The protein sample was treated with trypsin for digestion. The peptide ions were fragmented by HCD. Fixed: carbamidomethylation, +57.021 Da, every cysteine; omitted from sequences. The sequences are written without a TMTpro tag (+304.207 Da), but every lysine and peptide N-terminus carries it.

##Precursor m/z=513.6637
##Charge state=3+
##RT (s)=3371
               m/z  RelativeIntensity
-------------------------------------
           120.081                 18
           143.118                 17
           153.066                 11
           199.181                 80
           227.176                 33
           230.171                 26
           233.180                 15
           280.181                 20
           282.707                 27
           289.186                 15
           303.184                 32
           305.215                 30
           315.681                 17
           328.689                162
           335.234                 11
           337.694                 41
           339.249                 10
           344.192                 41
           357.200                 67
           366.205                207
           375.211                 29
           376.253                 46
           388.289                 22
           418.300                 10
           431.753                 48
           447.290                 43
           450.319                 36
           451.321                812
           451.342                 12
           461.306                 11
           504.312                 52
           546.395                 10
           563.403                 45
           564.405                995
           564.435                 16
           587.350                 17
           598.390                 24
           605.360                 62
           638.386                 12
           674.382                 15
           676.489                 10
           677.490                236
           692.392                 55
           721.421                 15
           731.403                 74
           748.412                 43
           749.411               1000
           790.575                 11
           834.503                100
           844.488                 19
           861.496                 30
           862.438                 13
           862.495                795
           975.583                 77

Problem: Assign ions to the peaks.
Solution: internal LI-CO (199.181) | internal LI (227.176) | y2++ (282.707) | tag ion (305.215) | y3++ (339.249) | b1+ (376.253) | b2+ (447.290) | y1+ (451.321) | b3+ (504.312) | y2-H2O+ (546.395) | y2+ (564.405) | b4-H2O+ (587.350) | b4+ (605.360) | b5-H2O+ (674.382) | y3+ (677.490) | b5+ (692.392) | a6+ (721.421) | b6-H2O+ (731.403) | b6+ (749.411) | y4+ (790.575) | a7+ (834.503) | b7-H2O+ (844.488) | b7+ (862.495) | b8+ (975.583)

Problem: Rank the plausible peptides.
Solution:
1. AAGTSGLILK	secure

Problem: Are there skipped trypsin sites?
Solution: None.

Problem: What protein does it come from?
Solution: Inositol-trisphosphate 3-kinase A (Itpka, Q8R071), residues 198 to 207.

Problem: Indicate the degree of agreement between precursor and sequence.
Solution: That is an error of +0.3 ppm, since the calculated m/z is 513.6636.